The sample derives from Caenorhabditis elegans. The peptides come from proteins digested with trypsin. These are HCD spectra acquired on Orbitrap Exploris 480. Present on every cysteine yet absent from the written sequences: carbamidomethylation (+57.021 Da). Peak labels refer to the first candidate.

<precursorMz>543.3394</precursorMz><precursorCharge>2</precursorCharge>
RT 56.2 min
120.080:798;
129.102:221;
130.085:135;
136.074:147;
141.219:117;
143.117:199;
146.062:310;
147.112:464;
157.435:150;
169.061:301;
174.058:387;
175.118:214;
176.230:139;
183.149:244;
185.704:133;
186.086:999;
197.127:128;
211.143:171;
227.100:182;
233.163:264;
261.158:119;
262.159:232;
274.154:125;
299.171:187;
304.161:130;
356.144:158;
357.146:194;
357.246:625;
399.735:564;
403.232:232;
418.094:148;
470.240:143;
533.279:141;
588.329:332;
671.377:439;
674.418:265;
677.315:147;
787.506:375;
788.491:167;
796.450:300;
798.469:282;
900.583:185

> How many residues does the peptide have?
Peptide length = 10 residues.

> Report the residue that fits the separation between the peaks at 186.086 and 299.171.
A difference of 113.085 is observed; it matches leucine or isoleucine (L/I), residue mass 113.084.

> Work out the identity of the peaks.
immonium F at 120.08, y1-H2O at 129.10, y1-NH3 at 130.09, y1 at 147.11, b2-NH3 at 169.06, b2 at 186.09, b3 at 299.17, y3 at 357.25, y6 at 674.42, y7 at 787.51, y8 at 900.58

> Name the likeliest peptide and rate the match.
GQILGIFPIK
ID confidence: 99%
Lower-ranked matches: none in contention

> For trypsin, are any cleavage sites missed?
None were missed.

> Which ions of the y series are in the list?
y1, y3, y6, y7 and y8.